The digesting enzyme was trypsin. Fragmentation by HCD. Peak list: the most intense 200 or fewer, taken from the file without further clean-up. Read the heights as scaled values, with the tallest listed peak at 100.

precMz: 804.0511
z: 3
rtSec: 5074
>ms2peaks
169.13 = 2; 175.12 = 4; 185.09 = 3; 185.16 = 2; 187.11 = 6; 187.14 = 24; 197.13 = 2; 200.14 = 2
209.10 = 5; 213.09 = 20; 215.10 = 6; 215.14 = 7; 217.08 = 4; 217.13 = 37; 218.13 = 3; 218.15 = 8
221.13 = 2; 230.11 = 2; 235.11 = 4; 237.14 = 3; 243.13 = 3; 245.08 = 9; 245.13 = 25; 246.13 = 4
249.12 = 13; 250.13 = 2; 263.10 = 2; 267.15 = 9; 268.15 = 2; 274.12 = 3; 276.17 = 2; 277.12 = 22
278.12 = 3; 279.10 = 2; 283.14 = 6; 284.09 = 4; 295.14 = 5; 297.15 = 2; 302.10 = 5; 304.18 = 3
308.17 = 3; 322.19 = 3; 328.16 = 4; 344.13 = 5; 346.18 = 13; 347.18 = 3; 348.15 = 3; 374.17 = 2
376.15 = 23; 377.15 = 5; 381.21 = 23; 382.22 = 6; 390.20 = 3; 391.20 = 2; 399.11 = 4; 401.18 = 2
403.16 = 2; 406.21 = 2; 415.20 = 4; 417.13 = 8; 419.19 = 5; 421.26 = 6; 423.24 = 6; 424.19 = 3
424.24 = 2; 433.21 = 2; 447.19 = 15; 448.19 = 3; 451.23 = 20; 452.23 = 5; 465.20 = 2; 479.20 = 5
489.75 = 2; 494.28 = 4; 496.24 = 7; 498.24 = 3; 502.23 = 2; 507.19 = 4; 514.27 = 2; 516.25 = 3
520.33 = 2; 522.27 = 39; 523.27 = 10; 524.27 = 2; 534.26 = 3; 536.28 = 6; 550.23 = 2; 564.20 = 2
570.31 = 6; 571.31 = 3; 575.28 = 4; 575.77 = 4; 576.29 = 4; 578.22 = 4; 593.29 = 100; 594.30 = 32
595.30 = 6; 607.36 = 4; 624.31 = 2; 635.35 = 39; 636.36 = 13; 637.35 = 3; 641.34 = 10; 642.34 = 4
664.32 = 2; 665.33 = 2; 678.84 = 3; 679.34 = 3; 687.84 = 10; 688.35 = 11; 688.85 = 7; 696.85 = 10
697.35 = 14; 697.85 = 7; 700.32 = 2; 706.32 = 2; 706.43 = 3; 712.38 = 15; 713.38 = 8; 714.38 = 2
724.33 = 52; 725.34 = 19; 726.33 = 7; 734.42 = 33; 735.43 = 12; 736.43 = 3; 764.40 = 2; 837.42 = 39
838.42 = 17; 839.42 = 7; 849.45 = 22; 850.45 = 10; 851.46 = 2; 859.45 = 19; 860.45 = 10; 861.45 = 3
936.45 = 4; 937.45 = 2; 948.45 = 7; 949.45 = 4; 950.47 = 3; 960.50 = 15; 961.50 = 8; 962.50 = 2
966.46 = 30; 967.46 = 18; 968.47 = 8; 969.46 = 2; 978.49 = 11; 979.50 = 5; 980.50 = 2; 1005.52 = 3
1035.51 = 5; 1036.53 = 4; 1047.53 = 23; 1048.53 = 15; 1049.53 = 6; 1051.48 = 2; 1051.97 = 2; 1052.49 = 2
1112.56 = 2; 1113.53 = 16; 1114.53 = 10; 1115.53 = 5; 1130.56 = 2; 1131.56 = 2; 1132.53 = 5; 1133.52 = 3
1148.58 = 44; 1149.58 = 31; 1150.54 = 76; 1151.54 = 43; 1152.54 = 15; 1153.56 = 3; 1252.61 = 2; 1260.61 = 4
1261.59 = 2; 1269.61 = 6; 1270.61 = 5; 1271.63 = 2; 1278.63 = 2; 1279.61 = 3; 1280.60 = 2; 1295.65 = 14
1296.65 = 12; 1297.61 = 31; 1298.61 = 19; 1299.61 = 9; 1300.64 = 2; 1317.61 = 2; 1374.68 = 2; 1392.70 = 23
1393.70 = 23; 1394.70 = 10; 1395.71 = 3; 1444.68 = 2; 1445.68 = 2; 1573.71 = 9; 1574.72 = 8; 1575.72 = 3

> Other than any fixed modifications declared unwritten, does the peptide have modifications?
No modification to report.

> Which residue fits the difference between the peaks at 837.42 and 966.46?
A difference of 129.04 is observed; it matches glutamate (E), residue mass 129.04.

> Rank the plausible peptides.
DVVHALVDEGDFFEIMPDYAK (prob. 0.99)

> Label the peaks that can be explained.
y3 381.21, y4 496.24, y5 593.29, y5²⁺ 297.15, y6 724.33, y7 837.42, y8 966.46, y9 1113.53, y10 1260.61, b2 215.10, b4 451.23, b5 522.27, b6 635.35, b7 734.42, b8 849.45, b9 978.49, b9²⁺ 489.75, b10 1035.51, b11 1150.54, b11²⁺ 575.77, b12 1297.61, b13 1444.68, b14 1573.71, b20²⁺ 1132.53, y2-H2O 200.14, y5-H2O 575.28, y6-H2O 706.32, y8-H2O 948.45, b12-H2O 1279.61, a2 187.11, a5 494.28, a6 607.36, a7 706.43, a12 1269.61, PD-CO internal 185.09, HA internal 209.10, PD internal 213.09, DE-CO internal 217.08, YA internal 235.11, VH internal 237.14, EI internal 243.13, DE internal 245.08, FE-CO internal 249.12, DF internal 263.10, FF-CO internal 267.15, FE internal 277.12, DY internal 279.10, DEG-H2O internal 284.09, FF internal 295.14, DEG internal 302.10, VHA internal 308.17, HAL internal 322.19, MPD internal 344.13, EIM internal 374.17, PDY internal 376.15, FEI internal 390.20, DEGD internal 417.13, VHAL internal 421.26, FFE internal 424.19, PDYA internal 447.19, MPDY internal 507.19, FE-CO internal 13C 250.13, FF-CO internal 13C 268.15, FE internal 13C 278.12, PDY internal 13C 377.15, y3 13C 382.22, PDYA internal 13C 448.19, b4 13C 452.23, b5 13C 523.27, b5 13C2 524.27, y5 13C 594.30, y5 13C2 595.30, b6 13C 636.36, b6 13C2 637.35, y6 13C 725.34, b7 13C 735.43, b7 13C2 736.43, y7 13C 838.42, y7 13C2 839.42, b8 13C 850.45, b8 13C2 851.46, y8-H2O 13C 949.45, y8 13C 967.46, y8 13C2 968.47, y8 13C3 969.46, b9 13C 979.50, b9 13C2 980.50, y9 13C 1114.53, y9 13C2 1115.53, b11 13C 1151.54, b11 13C2 1152.54, a12 13C 1270.61, b12 13C 1298.61, b12 13C2 1299.61, b13 13C 1445.68, b14 13C 1574.72, b14 13C2 1575.72
Probably mixed in: TIPFTSTFAAFFTR [z=2] - y1 175.12, b2 215.14, y2 276.17, y3 423.24, y4 570.31, y5 641.34, y6 712.38, y7 859.45, y8 960.50, y9 1047.53, y10 1148.58, y11 1295.65, y12 1392.70